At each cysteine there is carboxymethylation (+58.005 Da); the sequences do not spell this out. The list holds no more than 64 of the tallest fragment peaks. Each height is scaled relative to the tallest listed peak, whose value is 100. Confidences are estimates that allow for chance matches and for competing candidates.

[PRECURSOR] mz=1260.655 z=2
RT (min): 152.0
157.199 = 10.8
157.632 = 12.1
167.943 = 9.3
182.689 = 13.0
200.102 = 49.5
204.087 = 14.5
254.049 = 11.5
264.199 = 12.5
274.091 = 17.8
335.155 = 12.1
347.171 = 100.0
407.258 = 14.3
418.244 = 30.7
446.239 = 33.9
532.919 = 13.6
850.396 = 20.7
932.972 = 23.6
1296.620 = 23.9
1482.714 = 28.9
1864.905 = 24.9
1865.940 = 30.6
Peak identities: 347.171 is b3, 200.102 is b2, 446.239 is b4, 418.244 is a4, 1482.714 is y14, 1296.620 is y12, 932.972 is y18^2, 850.396 is y8
Matches:
- AQFVPLPVSVSVEFAVAATDCIAK, 90%
Modifications: only the fixed ones
Chemical formula: C115H182N26O35S
Theoretical neutral mass: 2519.2982 Da
Matched intensity: 61%
Backbone bonds with an ion: 7 of 23
From protein: Alpha-2-HS-glycoprotein (AHSG, P12763)
Species: Bos taurus

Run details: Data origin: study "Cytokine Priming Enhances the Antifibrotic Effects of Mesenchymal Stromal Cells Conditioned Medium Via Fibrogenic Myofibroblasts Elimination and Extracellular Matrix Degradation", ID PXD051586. The sample comes from Homo sapiens. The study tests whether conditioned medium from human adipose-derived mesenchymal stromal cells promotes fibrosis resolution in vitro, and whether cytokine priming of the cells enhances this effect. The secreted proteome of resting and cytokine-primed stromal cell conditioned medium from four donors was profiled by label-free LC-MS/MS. Conditions of this sample: strain: adipose-derived mesenchymal stromal cells; material: conditioned medium; treatment: none (resting); extract: proteins retained on 3 kDa filter. The digest was prepared with trypsin. Analysis was carried out on Orbitrap Fusion.